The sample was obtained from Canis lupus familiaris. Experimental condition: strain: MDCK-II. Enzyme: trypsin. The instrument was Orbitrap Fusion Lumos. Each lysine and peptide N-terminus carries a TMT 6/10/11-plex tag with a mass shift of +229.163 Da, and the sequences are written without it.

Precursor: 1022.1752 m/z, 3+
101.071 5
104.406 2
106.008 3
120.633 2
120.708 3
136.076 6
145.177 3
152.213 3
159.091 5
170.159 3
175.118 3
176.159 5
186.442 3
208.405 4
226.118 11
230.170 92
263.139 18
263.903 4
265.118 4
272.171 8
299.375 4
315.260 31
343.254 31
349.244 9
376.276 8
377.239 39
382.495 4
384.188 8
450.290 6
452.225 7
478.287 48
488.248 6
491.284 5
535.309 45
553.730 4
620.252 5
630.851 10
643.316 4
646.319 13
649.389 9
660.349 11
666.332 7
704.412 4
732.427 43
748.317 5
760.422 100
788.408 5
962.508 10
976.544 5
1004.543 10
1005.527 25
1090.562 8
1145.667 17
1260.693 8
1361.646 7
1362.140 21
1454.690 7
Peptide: IPTYEEQWSYYDDKQPYQPR, 99%
Mods: only the fixed ones
Chemical formula: C136[13C]8H204N30[15N]2O42
Monoisotopic mass: 3063.5020 Da
Mass error: +0.6 ppm
Explained intensity: 38%
Bond coverage: 10 of 19
Residues whose order the peaks leave open: P2-Y4, W8-D12, P16-Q18
Identified fragments: 101.071 imm(Q) | 136.076 imm(Y) | 159.091 imm(W) | 175.118 y1 | 230.170 tag ion | 272.171 y2 | 315.260 a1 | 343.254 b1 | 630.851 y8++ | 643.316 y5-NH3 | 660.349 y5 | 704.412 b4 | 748.317 int(PTYEEQ) | 788.408 y6 | 962.508 b6 | 1090.562 b7 | 1145.667 y7 | 1260.693 y8 | 1361.646 y19++ | 1362.140 y19++ iso1